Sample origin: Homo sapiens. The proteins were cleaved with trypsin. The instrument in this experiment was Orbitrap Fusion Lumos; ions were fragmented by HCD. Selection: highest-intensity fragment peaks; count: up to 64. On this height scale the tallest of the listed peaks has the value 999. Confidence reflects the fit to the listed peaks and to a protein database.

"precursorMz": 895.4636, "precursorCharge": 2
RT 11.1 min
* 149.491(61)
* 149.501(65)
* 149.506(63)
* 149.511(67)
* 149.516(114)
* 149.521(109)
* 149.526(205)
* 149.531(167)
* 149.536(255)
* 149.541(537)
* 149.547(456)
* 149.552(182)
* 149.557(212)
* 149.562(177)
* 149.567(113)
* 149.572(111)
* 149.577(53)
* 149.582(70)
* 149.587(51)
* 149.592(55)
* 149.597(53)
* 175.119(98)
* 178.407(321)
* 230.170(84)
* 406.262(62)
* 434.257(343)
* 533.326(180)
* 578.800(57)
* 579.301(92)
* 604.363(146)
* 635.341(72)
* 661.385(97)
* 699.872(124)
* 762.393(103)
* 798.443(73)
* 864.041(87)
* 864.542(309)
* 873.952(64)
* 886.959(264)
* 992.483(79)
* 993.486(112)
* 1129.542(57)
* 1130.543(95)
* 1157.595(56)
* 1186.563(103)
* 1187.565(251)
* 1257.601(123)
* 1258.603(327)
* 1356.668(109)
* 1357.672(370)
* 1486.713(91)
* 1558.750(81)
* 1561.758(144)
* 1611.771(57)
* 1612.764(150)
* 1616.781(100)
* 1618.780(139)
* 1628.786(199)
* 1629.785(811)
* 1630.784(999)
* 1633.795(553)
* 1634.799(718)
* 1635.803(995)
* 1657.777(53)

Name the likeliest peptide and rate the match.
(+304.21)-EVAGHTEQLQMSR
How sure: 0.99

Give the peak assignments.
175.119 (y1); 762.393 (y6); 992.483 (y8); 1129.542 (y9); 1186.563 (y10); 1257.601 (y11); 1356.668 (y12); 434.257 (b1); 533.326 (b2); 604.363 (b3); 661.385 (b4); 798.443 (b5); 578.800 (b8²⁺); 635.341 (b9²⁺); 406.262 (a1)

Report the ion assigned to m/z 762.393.
It is y6 at m/z 762.393: the last 6 residues (QLQMSR), charge 1+.

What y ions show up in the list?
y1, y6, y8, y9, y10, y11 and y12.

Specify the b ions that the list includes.
b1, b2, b3, b4, b5, b8 and b9.

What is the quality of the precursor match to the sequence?
m/z calculated: 895.4629. Resulting error: +0.7 ppm.